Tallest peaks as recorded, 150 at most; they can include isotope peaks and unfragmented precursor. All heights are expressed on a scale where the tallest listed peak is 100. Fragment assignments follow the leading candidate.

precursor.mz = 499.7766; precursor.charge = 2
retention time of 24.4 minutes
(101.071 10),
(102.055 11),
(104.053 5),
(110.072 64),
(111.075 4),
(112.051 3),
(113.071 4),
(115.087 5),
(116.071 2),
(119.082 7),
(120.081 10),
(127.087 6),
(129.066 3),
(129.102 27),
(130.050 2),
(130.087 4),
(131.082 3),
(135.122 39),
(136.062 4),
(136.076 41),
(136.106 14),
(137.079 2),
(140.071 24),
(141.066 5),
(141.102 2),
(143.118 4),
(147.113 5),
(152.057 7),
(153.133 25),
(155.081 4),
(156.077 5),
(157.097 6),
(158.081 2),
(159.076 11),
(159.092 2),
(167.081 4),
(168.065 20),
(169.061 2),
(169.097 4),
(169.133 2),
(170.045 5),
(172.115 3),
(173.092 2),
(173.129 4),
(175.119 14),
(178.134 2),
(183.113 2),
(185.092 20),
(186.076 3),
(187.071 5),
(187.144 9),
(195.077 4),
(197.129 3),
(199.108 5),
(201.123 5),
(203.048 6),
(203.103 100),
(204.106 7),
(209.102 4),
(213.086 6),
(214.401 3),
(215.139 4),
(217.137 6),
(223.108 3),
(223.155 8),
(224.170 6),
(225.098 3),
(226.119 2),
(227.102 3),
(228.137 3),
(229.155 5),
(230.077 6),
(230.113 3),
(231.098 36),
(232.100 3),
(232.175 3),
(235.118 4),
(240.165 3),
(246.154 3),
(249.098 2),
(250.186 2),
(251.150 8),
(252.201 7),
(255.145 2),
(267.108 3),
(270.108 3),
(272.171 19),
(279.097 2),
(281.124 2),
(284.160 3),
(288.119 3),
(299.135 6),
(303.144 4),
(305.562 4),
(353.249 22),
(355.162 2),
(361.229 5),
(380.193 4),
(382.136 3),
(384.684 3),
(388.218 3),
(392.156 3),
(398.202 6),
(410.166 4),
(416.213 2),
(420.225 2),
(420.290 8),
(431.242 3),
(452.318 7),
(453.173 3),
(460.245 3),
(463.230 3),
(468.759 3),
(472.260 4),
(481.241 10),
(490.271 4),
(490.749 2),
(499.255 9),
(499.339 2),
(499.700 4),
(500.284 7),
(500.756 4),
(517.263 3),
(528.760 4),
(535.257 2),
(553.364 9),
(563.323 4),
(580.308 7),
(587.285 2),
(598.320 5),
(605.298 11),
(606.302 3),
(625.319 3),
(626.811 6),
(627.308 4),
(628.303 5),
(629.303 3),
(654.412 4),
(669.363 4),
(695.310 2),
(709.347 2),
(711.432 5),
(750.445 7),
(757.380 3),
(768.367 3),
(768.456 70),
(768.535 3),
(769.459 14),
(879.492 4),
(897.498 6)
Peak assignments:
102.055  imm E
135.122  y1-H2O+
136.106  y1-NH3+
153.133  y1+
203.103  a2+
204.106  a2+ isotope
213.086  b2-H2O+
231.098  b2+
232.100  b2+ isotope
252.201  y2+
270.108  b3-H2O+
288.119  b3+
353.249  y3+
452.318  y4+
553.364  y5+
654.412  y6+
711.432  y7+
750.445  y8-H2O+
768.456  y8+
769.459  y8+ isotope
879.492  y9-H2O+
897.498  y9+
Sequences that fit:
1. TEGGTTVTVK(+6) (confidence 0.99)
PTMs: a heavy SILAC label on K10 | Monoisotopic mass: 997.5387 Da | Matched intensity: 36% | Protein's organism: Mus musculus | Residues the ladder does not order: none

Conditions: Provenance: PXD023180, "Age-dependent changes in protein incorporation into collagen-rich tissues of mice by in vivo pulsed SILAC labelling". Biological source: Mus musculus. Bone/cartilage: DTT/IAA, 4 M GuHCl, trypsin; plasma and cryomilled skin: urea/SDS extraction, methanol/chloroform precipitation, trypsin; C18 SPE. Nano-LC (50 cm EASY-Spray, 60 min gradient) on Orbitrap Fusion Lumos or Q Exactive HF. Sample details: treatment: pulsed SILAC heavy lysine diet. Protease used: trypsin. Fragmentation technique: HCD.